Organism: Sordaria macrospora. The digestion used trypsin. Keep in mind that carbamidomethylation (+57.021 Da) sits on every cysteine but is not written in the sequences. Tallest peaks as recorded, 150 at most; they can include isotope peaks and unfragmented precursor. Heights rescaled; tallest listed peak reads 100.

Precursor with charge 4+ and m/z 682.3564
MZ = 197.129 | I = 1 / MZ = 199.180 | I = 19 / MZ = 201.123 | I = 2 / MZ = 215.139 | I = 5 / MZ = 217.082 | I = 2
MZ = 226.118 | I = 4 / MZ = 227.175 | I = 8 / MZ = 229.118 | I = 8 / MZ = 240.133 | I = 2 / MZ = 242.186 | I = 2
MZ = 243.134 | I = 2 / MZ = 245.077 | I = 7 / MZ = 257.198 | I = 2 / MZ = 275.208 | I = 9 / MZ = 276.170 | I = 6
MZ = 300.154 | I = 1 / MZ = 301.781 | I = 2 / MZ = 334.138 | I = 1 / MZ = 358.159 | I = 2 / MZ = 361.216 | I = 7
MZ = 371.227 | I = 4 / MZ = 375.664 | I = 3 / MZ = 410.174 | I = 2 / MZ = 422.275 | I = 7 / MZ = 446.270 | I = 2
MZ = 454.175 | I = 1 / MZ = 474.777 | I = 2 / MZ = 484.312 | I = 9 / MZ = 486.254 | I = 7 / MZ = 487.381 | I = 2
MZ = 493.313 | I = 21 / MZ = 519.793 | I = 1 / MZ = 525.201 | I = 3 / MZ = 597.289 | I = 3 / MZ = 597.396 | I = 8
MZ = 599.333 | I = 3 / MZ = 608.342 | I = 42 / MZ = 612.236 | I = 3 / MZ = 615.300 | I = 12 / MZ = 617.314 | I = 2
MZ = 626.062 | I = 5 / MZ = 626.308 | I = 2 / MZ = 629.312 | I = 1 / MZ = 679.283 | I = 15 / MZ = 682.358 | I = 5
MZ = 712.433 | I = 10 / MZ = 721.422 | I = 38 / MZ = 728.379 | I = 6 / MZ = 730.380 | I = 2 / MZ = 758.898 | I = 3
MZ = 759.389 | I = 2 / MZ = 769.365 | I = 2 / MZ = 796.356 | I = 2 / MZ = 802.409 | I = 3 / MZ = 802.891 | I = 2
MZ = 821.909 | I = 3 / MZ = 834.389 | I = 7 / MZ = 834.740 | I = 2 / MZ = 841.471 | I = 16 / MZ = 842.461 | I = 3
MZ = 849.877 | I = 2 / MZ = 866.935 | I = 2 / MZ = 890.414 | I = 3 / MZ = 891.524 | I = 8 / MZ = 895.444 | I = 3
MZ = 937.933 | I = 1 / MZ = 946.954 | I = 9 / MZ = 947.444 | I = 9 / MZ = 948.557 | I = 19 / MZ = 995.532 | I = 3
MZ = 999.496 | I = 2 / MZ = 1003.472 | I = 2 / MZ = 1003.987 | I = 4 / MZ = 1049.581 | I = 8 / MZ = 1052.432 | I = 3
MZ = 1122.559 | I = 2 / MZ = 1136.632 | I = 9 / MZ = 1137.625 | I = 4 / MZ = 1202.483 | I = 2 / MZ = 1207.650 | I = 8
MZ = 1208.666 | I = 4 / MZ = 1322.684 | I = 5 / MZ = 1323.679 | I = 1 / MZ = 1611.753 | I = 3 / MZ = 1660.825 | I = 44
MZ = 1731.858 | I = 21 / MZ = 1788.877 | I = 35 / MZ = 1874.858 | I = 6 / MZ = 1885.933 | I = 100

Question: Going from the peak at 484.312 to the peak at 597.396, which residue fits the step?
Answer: Difference 113.084, in line with leucine or isoleucine (L/I) (residue mass 113.084).

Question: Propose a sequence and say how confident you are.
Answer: ILKEIDEPGAGSGHDASTGGLLDAFKK
Assignment confidence: 0.99

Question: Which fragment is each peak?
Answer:
- a2, 199.180
- ID-CO internal, 201.123
- EI-CO internal, 215.139
- DE-CO internal, 217.082
- PGA internal, 226.118
- b2, 227.175
- ID internal, 229.118
- LK internal, 242.186
- EI internal, 243.134
- DE internal, 245.077
- y2-H2O, 257.198
- y2, 275.208
- FK internal, 276.170
- LDA internal, 300.154
- DAF internal, 334.138
- EID internal, 358.159
- y6++, 361.216
- LKE internal, 371.227
- y3, 422.275
- y8++, 446.270
- y9++, 474.777
- b4, 484.312
- KEID internal, 486.254
- y4, 493.313
- b5, 597.396
- y5, 608.342
- y20+++, 629.312
- p++++, 682.358
- b6, 712.433
- y6, 721.422
- y14++, 730.380
- y15++, 758.898
- y16++, 802.409
- y17-H2O++, 821.909
- b7, 841.471
- y8, 891.524
- b20-H2O++, 937.933
- b20++, 946.954
- y9, 948.557
- b9, 995.532
- y21-NH3++, 999.496
- y10, 1049.581
- y11, 1136.632
- y12, 1207.650
- y13, 1322.684
- y13 isotope, 1323.679
- y17, 1660.825
- y18, 1731.858
- y19, 1788.877
- b20-H2O, 1874.858
- y20, 1885.933

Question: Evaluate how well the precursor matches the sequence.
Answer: Theoretical m/z = 682.3553, thus error = +1.5 ppm.

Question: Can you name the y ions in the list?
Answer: y2, y3, y4, y5, y6, y8, y9, y10, y11, y12, y13, y14, y15, y16, y17, y18, y19 and y20.

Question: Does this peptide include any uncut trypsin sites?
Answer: The missed-cleavage count is 2, with no cut after K3 and K26.